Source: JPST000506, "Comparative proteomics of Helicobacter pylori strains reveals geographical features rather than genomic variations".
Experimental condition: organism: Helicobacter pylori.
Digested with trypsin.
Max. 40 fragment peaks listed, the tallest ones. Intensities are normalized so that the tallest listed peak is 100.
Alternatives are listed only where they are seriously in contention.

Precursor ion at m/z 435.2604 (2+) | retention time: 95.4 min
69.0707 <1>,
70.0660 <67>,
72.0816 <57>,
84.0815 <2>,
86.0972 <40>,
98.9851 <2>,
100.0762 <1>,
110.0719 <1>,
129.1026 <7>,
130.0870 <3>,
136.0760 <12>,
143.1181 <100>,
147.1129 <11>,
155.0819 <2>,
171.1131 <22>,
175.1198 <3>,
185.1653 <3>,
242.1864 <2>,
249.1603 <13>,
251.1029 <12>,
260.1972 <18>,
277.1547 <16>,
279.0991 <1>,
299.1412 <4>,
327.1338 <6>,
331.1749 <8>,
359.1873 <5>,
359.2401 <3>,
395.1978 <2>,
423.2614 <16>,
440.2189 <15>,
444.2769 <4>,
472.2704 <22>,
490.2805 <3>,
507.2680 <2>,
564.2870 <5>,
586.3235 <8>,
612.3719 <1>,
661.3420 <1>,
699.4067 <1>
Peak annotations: 72.0816 imm(V), 84.0815 imm(K-NH3), 86.0972 imm(L/I), 129.1026 y1-H2O+, 130.0870 y1-NH3+, 136.0760 imm(Y), 143.1181 a2+, 147.1129 y1+, 171.1131 b2+, 242.1864 y2-H2O+, 249.1603 IY-CO internal, 260.1972 y2+, 277.1547 IY internal, 299.1412 YY-CO internal, 327.1338 YY internal, 423.2614 y3+, 440.2189 IYY internal, 586.3235 y4+, 699.4067 y5+
First choice: AVIYYLK
Posterior probability: 0.99
Error: +0.5 ppm; Explained intensity: 70%; Cleavages seen: 5 of 6; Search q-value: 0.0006; Protein: Putative beta-lactamase HcpE (hcpE, O25021); Protein's organism: Helicobacter pylori; Measured neutral mass: 868.506 Da; Stretches of unproven order: A1-V2
Probably co-isolated: RMALPAPGFNAR/3 at m/z 434.24, with 175.1198 y1+, 359.1873 b3+, 472.2704 b4+, 507.2680 y4+, 564.2870 y5+, 661.3420 y6+